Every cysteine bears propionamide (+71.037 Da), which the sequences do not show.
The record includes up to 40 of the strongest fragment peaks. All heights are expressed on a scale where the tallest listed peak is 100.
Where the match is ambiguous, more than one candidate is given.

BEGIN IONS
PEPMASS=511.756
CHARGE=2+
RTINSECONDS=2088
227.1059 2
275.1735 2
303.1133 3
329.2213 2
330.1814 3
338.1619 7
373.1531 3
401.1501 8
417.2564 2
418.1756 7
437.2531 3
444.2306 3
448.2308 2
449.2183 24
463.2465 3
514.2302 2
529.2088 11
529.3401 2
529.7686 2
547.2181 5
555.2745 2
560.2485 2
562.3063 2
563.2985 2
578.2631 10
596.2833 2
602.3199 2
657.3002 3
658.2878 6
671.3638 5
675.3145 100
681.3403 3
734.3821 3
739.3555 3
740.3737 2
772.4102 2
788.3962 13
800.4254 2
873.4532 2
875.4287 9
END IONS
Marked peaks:
275.1735,y2 +QK
449.2183,y3 +C
578.2631,y4 +E
675.3145,y5 +P
338.1619,y5(2+)
788.3962,y6 +I
875.4287,y7 +S
560.2485,y4-H2O
657.3002,y5-H2O
658.2878,y5-NH3
330.1814,b3-H2O
303.1133,internal CQ
401.1501,internal PEC
514.2302,internal IPEC
529.2088,internal PECQ
Putative IDs:
1. FSIPECQK [almost certain]
PTMs: only the fixed ones
Elemental formula: C45H71N11O14S
Backbone bonds with an ion: 6 of 7
Observed mass: 1021.497 Da
Specificity: one end was not made by the enzyme
Stretches of unproven order: Q7-K8

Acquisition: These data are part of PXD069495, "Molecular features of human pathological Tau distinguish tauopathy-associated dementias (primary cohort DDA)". Sample from Homo sapiens. Sample details: material: cerebral cortex; clinical group: Alzheimer disease; extract: sarkosyl-insoluble fraction. The digest was prepared with trypsin. The peptides were measured on timsTOF Pro.